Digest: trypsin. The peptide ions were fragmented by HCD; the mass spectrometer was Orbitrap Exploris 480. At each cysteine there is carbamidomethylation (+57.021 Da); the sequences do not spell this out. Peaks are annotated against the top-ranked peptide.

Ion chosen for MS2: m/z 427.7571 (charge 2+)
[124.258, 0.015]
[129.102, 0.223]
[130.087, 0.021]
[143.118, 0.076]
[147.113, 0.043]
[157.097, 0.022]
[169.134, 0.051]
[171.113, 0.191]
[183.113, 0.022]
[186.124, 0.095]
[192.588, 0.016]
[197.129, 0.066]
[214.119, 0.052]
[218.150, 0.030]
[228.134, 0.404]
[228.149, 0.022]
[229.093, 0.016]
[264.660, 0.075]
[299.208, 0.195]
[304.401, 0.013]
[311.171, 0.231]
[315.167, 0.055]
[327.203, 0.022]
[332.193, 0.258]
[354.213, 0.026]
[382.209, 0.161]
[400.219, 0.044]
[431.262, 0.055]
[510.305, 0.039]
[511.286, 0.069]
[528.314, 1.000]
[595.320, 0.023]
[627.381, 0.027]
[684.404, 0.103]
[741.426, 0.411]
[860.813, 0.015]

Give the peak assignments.
147.113 = y1; 218.150 = y2; 332.193 = y3; 431.262 = y4; 528.314 = y5; 264.660 = y5²⁺; 627.381 = y6; 684.404 = y7; 741.426 = y8; 171.113 = b2; 228.134 = b3; 327.203 = b4; 129.102 = y1-H2O; 130.087 = y1-NH3; 315.167 = y3-NH3; 511.286 = y5-NH3; 143.118 = a2; 299.208 = a4; 157.097 = GV internal; 169.134 = VP-CO internal; 186.124 = VN-CO internal; 197.129 = VP internal; 214.119 = VN internal; 311.171 = PVN internal; 382.209 = PVNA internal

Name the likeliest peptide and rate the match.
LGGVPVNAK
Match confidence: very high

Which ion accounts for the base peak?
The peak at m/z 528.314 belongs to y5, i.e. the last 5 residues (PVNAK), charge 1+.